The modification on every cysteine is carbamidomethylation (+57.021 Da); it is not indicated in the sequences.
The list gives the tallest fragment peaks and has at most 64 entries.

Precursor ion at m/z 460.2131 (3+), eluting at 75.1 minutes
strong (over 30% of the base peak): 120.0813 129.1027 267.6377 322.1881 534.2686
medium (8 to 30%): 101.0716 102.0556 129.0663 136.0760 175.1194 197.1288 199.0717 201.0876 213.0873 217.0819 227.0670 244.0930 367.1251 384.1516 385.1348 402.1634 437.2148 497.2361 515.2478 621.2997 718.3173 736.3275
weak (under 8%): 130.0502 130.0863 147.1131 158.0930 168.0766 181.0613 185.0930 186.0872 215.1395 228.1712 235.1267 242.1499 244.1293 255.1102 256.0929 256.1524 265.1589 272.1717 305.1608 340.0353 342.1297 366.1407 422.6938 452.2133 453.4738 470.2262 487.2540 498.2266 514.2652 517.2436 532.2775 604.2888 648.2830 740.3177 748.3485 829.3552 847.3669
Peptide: QGSEIQDSPDFR
Conf.: 99%
Mods: none; Molecular formula: C57H87N17O23; Precursor mass error: +1.0 ppm; Explained intensity: 68%; Organism: Homo sapiens; Precursor neutral mass: 1377.617 Da
Peak labels: 101.0716 a(1) | 102.0556 immonium E | 120.0813 immonium F | 158.0930 a(2) | 168.0766 b(2)-18 | 175.1194 y(1) | 185.0930 internal SP | 186.0872 b(2) | 199.0717 internal SE-18 | 213.0873 internal PD | 217.0819 internal SE | 242.1499 internal IQ | 244.0930 internal QD | 255.1102 b(3)-18 | 256.0929 b(3)-17 | 267.6377 y(4)^2 | 305.1608 y(2)-17 | 322.1881 y(2) | 384.1516 b(4)-18 | 385.1348 b(4)-17 | 402.1634 b(4) | 437.2148 y(3) | 487.2540 a(5) | 497.2361 b(5)-18 | 515.2478 b(5) | 517.2436 y(4)-17 | 534.2686 y(4) | 621.2997 y(5) | 718.3173 y(6)-18 | 736.3275 y(6) | 740.3177 b(7)-18 | 847.3669 y(7)-17

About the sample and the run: Sample from Homo sapiens. Sample details: material: colorectal tissue, microdissected cells (FFPE); clinical group: adenoma. The digesting enzyme was trypsin. For these spectra the fragmentation method was HCD.